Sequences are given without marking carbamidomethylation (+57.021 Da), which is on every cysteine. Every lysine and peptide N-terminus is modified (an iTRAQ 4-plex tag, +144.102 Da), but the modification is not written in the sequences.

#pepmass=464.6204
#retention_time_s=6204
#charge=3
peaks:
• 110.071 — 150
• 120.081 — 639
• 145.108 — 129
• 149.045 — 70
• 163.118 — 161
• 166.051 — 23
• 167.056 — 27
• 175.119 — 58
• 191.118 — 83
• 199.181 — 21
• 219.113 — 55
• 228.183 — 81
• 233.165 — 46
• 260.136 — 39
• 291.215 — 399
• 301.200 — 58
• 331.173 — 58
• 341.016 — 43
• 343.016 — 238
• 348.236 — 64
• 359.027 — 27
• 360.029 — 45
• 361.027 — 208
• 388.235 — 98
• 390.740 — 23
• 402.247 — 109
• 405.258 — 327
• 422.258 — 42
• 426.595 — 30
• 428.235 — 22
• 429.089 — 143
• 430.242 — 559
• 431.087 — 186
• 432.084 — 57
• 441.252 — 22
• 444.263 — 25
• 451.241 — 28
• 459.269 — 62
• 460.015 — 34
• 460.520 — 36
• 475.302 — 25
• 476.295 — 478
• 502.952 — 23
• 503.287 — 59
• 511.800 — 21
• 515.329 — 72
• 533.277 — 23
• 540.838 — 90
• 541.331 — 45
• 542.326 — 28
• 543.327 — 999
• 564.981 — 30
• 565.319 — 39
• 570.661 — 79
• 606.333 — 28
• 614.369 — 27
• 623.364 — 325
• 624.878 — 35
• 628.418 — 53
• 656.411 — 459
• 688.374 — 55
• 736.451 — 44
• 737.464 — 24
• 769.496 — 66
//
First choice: DAVLLLFANK
Reliability: secure
PTMs: only the fixed ones | Elemental formula: C60[13C]6H110N14[15N]2O16 | Calculated mass: 1390.8428 Da | Share of listed intensity explained: 66% | Backbone bonds with an ion: 9 of 9 | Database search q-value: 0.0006 | Protein match: ADP-ribosylation factor 4 (ARF4, P18085) | Location: 118-127 | Residues whose order the peaks leave open: none
Labelled peaks: 543.327 [b4] | 120.081 [imm(F)] | 430.242 [b3] | 476.295 [y3] | 656.411 [b5] | 291.215 [y1] | 405.258 [y2] | 623.364 [y4] | 145.108 [tag ion] | 402.247 [a3] | 388.235 [y2-NH3] | 191.118 [internal FA-CO] | 515.329 [a4] | 769.496 [b6] | 459.269 [y3-NH3] | 331.173 [b2] | 219.113 [internal FA] | 628.418 [a5] | 736.451 [y5] | 260.136 [b1] | 606.333 [y4-NH3]

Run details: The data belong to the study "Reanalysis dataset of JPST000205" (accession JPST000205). Sample source (organism): Homo sapiens. Recorded for this sample: strain: HCT116; material: cells; health: colorectal cancer; itraq mix: metastatic clone (116, 117) vs non-metastatic parent clone (114, 115). The proteins underwent trypsin digestion. Acquired on LTQ Orbitrap Velos.